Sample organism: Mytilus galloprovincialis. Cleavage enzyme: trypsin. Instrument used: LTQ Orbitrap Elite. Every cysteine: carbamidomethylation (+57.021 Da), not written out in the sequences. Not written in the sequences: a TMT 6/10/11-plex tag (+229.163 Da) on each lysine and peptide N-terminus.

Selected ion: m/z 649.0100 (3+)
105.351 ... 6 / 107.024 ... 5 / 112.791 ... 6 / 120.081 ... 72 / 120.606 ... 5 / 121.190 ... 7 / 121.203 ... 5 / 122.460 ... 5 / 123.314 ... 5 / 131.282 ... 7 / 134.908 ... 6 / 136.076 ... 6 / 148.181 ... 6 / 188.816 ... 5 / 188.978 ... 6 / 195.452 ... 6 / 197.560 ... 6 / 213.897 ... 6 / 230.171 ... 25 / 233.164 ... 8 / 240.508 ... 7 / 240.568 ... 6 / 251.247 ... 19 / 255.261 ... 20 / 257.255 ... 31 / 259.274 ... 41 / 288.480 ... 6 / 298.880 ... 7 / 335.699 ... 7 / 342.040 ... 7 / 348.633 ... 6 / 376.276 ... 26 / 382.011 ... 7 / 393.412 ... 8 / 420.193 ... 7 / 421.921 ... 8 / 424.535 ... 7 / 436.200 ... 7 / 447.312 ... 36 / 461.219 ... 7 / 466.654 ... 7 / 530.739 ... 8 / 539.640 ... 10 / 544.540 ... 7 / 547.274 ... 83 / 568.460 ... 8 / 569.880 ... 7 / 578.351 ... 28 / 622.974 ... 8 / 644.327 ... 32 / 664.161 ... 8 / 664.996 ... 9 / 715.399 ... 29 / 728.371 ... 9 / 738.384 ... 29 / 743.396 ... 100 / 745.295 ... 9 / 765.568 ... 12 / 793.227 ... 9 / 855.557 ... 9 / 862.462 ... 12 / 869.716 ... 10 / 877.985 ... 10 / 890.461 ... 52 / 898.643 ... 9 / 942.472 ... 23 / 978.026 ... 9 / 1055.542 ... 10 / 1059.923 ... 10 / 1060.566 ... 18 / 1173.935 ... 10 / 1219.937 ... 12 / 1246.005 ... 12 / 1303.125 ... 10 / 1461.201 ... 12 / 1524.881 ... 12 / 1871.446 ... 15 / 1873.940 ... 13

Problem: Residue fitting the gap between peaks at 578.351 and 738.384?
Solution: Peak-to-peak difference 160.033; matches cysteine (C) with carbamidomethylation, residue mass 160.031.

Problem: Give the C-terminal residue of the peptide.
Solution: Residue: lysine (K).

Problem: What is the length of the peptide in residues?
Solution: Number of residues: 13.

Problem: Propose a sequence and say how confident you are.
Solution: MADPVFIGFCMAK
Posterior probability: 99%
Alternatives: none found

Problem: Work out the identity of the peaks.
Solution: 120.081 is F immonium, 230.171 is intact tag, 376.276 is y1, 447.312 is y2, 547.274 is b3, 578.351 is y3, 644.327 is b4, 715.399 is a5, 738.384 is y4, 743.396 is b5, 890.461 is b6, 942.472 is y6, 1060.566 is b8

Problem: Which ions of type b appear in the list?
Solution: b3, b4, b5, b6 and b8.